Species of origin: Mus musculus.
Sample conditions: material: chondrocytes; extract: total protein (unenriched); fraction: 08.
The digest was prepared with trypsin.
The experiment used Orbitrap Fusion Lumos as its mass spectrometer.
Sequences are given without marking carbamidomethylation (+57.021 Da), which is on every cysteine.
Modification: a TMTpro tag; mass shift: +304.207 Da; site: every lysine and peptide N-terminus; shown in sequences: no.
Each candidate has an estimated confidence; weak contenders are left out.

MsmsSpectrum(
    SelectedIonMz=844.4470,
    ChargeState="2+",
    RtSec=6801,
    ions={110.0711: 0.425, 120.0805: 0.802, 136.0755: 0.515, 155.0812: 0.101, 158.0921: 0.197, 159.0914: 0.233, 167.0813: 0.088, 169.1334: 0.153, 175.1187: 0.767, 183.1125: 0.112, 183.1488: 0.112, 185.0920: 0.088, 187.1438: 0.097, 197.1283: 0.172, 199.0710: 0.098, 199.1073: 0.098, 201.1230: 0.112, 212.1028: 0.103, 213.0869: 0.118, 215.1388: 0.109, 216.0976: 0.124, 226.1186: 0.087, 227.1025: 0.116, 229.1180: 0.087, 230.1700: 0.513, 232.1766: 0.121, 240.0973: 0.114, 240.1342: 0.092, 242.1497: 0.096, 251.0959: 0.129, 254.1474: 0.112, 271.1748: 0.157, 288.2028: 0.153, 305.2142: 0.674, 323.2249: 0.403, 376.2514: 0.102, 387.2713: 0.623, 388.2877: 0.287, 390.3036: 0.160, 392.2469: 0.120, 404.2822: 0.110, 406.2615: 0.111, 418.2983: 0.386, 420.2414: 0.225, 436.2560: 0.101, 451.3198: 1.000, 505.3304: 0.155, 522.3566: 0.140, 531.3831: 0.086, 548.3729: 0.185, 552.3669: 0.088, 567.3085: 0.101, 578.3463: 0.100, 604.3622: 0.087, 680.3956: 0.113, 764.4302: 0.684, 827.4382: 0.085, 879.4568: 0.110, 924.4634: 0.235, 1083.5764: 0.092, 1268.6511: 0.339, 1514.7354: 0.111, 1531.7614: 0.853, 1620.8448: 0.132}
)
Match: DFIEDYVDVLR (confidence 0.99)
Precursor error: +0.3 ppm; Matched intensity: 40%; Bonds covered: 8 of 10; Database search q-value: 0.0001; Protein: Bromodomain adjacent to zinc finger domain protein 1A (Baz1a, O88379); Position in protein: 633-643; Observed mass: 1686.879 Da; Order taken from the database: Y6-D8
Explained peaks: y1 +R 175.1187, y2 +L 288.2028, y3 +V 387.2713, y6 +YVD 764.4302, y7 +D 879.4568, y10 +FIE 1268.6511, b1 +D 420.2414, b2 +F 567.3085, b3 +I 680.3956, b5 +ED 924.4634, y1-NH3 158.0921, y2-NH3 271.1748, a1 392.2469, imm. F 120.0805, imm. Y 136.0755, cleaved tag 305.2142